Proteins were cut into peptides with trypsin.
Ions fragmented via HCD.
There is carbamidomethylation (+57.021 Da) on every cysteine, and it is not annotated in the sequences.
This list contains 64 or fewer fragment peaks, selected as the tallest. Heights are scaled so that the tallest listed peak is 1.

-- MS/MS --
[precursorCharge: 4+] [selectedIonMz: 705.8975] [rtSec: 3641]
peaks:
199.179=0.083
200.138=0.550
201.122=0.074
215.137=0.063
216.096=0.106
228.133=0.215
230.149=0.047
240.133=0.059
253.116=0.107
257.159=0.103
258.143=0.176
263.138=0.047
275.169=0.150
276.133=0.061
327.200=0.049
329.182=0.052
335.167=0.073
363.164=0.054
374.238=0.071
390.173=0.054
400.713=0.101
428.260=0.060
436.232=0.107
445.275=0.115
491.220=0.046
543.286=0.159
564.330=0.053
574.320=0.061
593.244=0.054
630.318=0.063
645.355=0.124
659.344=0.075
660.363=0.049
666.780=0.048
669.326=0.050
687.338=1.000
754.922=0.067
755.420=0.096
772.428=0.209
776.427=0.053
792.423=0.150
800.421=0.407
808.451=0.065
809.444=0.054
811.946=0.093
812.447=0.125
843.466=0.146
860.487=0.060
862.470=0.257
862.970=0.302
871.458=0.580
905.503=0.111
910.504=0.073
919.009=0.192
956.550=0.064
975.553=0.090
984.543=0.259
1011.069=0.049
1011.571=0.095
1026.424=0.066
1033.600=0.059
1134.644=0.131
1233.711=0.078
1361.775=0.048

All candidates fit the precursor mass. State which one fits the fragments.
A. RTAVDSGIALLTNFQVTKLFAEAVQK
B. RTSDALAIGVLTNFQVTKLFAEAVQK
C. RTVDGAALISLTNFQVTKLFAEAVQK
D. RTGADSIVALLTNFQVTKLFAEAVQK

Answer: A

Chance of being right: 99%
Annotation: [(275.169, "y2"), (374.238, "y3"), (445.275, "y4"), (574.320, "y5"), (645.355, "y6"), (792.423, "y7"), (905.503, "y8"), (1033.600, "y9"), (1134.644, "y10"), (1233.711, "y11"), (1361.775, "y12"), (754.922, "y13^2"), (811.946, "y14^2"), (862.470, "y15^2"), (919.009, "y16^2"), (975.553, "y17^2"), (1011.069, "y18^2"), (428.260, "b4"), (543.286, "b5"), (630.318, "b6"), (687.338, "b7"), (800.421, "b8"), (400.713, "b8^2"), (871.458, "b9"), (436.232, "b9^2"), (984.543, "b10"), (257.159, "y2-H2O"), (258.143, "y2-NH3"), (910.504, "y16-NH3^2"), (263.138, "b5-H2O^2"), (669.326, "b7-H2O"), (335.167, "b7-H2O^2"), (659.344, "a7"), (772.428, "a8"), (843.466, "a9"), (956.550, "a10"), (200.138, "int(QV-CO)"), (201.122, "int(VT)"), (215.137, "int(LT)"), (216.096, "int(TN)"), (228.133, "int(QV)"), (230.149, "int(TK)"), (276.133, "int(FQ)"), (329.182, "int(LTN)"), (363.164, "int(TNF)"), (390.173, "int(NFQ)"), (491.220, "int(TNFQ)"), (755.420, "y13^2+i"), (812.447, "y14^2+i"), (862.970, "y15^2+i"), (1011.571, "y18^2+i")]